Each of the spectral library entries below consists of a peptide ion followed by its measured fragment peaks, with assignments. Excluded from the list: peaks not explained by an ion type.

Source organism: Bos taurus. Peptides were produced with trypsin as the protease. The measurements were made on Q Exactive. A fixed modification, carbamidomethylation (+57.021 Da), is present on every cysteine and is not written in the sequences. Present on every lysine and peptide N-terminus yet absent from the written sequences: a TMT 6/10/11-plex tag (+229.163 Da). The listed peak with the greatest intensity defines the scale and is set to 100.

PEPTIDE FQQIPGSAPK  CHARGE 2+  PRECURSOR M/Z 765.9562
101.071/6(imm Q) 120.081/6(imm F) 230.170/100(whole tag) 257.123/6(int QQ) 349.243/12(a1) 376.276/32(y1) 377.238/21(b1) 393.237/3(y6^2) 473.328/74(y2) 477.304/5(a2)
505.297/26(b2) 544.365/10(y3) 605.361/21(a3) 633.355/78(b3) 688.417/8(y5) 718.443/15(a4) 746.440/50(b4) 757.447/7(precursor-17^2) 785.472/89(y6) 898.557/5(y7)
987.548/5(b7) 1058.584/9(b8)
Probability: 0.99

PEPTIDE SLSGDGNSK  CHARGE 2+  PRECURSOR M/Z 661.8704
230.170/100(whole tag) 289.208/8(a1) 317.202/28(b1) 376.276/27(y1) 402.291/8(a2) 430.286/14(b2) 463.308/10(y2) 489.324/3(a3) 517.316/13(b3) 574.343/4(b4)
577.348/3(y3) 634.371/38(y4) 652.863/17(precursor-18^2) 689.367/29(b5) 749.402/5(y5) 806.425/10(y6) 860.429/9(b7) 893.453/16(y7) 947.469/3(b8) 1006.534/9(y8)
Probability: 0.99